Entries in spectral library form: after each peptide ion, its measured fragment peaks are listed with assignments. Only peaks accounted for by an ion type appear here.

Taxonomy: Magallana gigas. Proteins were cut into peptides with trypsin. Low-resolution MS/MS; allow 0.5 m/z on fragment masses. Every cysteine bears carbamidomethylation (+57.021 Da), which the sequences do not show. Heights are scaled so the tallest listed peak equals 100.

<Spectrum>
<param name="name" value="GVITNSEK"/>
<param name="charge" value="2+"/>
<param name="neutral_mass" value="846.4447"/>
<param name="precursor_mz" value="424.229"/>
<mzs>129.1 147.1 157.1 242.3 252.2 270.3 276.2 346.4 363.3 371.4 415.1 477.3 578.3 579.3 684.4 691.4 692.4 701.4</mzs>
<intensities>11 3 15 3 6 10 5 42 3 7 100 10 46 8 2 90 14 3</intensities>
<ann>"a2 or y1-H2O" "y1" "b2" "a3" "b3-H2O" "b3" "y2" "y6++" "y3" "b4" "p-H2O++" "y4" "y5" "y5 M+1" "b7-NH3" "y6" "y6 M+1" "b7"</ann>
</Spectrum>
Assignment confidence: high